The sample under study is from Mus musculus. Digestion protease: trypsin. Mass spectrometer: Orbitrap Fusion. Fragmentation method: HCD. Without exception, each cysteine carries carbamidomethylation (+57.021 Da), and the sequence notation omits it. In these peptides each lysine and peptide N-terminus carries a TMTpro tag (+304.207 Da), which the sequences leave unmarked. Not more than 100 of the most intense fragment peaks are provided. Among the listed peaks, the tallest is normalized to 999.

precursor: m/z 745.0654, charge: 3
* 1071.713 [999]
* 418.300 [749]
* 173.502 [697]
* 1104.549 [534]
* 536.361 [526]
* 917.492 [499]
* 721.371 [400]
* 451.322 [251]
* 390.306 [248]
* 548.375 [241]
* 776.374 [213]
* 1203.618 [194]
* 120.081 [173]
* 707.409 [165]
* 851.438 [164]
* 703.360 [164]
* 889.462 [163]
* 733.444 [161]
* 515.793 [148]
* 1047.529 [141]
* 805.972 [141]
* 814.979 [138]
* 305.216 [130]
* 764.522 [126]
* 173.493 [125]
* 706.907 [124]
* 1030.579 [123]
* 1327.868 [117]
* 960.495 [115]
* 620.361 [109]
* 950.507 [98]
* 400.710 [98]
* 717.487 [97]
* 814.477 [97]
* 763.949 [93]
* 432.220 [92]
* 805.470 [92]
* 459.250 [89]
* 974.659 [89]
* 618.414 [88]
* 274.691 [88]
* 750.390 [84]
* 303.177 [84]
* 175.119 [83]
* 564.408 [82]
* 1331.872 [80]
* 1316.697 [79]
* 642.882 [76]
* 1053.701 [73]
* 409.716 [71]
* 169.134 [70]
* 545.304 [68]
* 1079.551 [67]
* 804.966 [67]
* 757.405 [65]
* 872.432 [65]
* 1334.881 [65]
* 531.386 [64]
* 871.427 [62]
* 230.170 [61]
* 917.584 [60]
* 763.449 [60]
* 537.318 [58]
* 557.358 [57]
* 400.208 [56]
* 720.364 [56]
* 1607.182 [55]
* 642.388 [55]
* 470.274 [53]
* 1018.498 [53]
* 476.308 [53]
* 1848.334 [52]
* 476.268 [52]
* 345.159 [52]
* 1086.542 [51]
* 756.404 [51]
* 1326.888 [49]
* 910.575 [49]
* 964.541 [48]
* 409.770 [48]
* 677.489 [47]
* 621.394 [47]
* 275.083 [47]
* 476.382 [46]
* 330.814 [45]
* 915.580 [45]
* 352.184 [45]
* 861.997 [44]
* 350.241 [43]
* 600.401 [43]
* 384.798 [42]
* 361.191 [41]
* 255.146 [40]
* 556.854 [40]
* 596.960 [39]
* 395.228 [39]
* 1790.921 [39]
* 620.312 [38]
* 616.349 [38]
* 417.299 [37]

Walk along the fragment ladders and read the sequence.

A neutral mass of 2232.174 Da follows from the precursor at m/z 745.0654 with charge 3+.

y ions: C-terminus first, starting mass water plus a proton (19.018):
y1 175.119: +156.101 = R
y2 303.177: +128.058 = Q
y3 432.220: +129.043 = E
y4 545.304: +113.084 = L/I
y5 616.349: +71.045 = A
y6 776.374: +160.025 = C(+57.02)
y7 889.462: +113.088 = L/I
y8 960.495: +71.033 = A
y9 1047.529: +87.034 = S
y10 1104.549: +57.020 = G
y11 1203.618: +99.069 = V
y12 1316.697: +113.079 = L/I
Last y ion to MH+: 916.48 = a gap that this step does not resolve

Starting from a proton (1.007), the b series reads from the N-terminus:
b ion 721.371: +720.364 = a gap that this step does not resolve
b ion 917.492: +196.121 = possibly P + V (order not shown)
b ion 1030.579: +113.087 = L/I

What the steps support is [gap 720.364][gap 196.121]LVGSALCALEQR; they leave the rest open. L stands for leucine or isoleucine, which have the same mass.

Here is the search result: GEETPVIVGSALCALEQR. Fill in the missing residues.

(tmtpro)-GEET weighs 720.361, for the gap of 720.364.
PV weighs 196.121, for the gap of 196.121.
The whole peptide comes to 2232.174 Da, against 2232.174 measured.

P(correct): 99%
Assigned peaks: {"175.119": "y1", "303.177": "y2", "432.220": "y3", "545.304": "y4", "616.349": "y5", "776.374": "y6", "889.462": "y7", "960.495": "y8", "1047.529": "y9", "1104.549": "y10", "1203.618": "y11", "1316.697": "y12", "721.371": "b4", "917.492": "b6", "1030.579": "b7", "872.432": "y7-NH3", "1086.542": "y10-H2O", "703.360": "b4-H2O", "345.159": "ALC internal", "305.216": "intact tag"}